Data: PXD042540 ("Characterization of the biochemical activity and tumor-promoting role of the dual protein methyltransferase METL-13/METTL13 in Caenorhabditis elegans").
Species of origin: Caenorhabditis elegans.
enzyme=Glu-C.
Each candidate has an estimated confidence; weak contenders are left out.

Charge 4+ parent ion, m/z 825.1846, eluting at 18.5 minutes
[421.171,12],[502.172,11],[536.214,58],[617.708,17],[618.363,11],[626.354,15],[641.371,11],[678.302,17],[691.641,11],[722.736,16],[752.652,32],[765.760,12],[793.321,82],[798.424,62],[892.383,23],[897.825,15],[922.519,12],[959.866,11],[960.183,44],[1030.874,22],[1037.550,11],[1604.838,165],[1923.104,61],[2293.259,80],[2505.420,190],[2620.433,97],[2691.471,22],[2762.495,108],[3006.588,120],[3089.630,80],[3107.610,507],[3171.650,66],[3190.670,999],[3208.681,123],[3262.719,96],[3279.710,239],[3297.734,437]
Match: TRIEPIPKTVDPKLYVADQQLVDAADETTA
Match probability: 90%
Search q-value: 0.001
Organism: Caenorhabditis elegans
Measured neutral mass: 3296.709 Da
Cleavage: one end was not made by the enzyme
Identified fragments:
  536.214 y(5)+
  617.708 b(16)+++
  641.371 b(17)+++
  678.302 y(7)+
  793.321 y(8)+
  892.383 y(9)+
  897.825 b(24)+++
  959.866 b(26)+++
  1604.838 b(29)++
  2293.259 b(20)+
  2505.420 b(22)+
  2620.433 b(23)+
  2691.471 b(24)+
  2762.495 b(25)+
  3006.588 b(27)+
  3089.630 b(28)-H2O+
  3107.610 b(28)+
  3190.670 b(29)-H2O+
  3208.681 b(29)+
  3297.734 precursor+